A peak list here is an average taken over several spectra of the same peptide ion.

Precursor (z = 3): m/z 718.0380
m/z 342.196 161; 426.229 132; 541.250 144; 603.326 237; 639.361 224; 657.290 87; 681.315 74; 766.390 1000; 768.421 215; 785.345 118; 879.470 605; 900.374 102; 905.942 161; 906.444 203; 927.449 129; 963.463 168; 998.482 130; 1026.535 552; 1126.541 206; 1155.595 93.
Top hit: LLDPSLQC[+57.0215]AQFIYDELVK [near certain]
PTMs: carbamidomethylation on C8
Formula: C98H154N22O30S
Calculated mass: 2151.0922 Da
Intensity explained: 84%
Bonds covered: 9 of 17
Annotated peaks: b3 342.20, int(PSLQ) 426.23, y5 603.33, b6 639.36, int(PSLQC[+57.0215]A) 657.29, y6 766.39, y7 879.47, y15(2+) 905.94, y15(2+) iso1 906.44, b8 927.45, y16(2+) 963.46, b9 998.48, y8 1026.54, b10 1126.54

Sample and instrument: The sample analysed here came from Zea mays. The method of fragmentation was CID.